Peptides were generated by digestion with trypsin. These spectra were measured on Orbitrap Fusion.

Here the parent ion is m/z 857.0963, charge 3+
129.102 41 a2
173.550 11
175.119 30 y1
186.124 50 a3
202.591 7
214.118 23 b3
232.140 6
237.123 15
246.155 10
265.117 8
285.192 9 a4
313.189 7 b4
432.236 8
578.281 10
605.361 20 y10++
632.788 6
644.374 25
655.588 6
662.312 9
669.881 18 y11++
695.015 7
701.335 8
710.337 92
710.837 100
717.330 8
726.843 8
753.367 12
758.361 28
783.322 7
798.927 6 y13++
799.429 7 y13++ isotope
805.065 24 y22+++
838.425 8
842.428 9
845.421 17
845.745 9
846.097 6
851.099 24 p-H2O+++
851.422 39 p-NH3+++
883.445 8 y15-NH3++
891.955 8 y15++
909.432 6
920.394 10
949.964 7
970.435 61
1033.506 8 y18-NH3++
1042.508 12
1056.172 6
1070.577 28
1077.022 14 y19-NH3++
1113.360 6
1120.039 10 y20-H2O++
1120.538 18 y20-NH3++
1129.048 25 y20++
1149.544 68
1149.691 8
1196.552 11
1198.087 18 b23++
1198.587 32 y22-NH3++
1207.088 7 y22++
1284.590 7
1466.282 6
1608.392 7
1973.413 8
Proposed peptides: {"GVGVSSGGWGEEEERKPRPIGTER": "90%"}
Molecular formula: C108H173N35O38 | Calculated monoisotopic mass: 2568.2681 Da | Mass error: -0.4 ppm | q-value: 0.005 | Measured neutral mass: 2568.267 Da | Residues the ladder does not order: G1-V2, S5-W9, G10-E11, R15-E23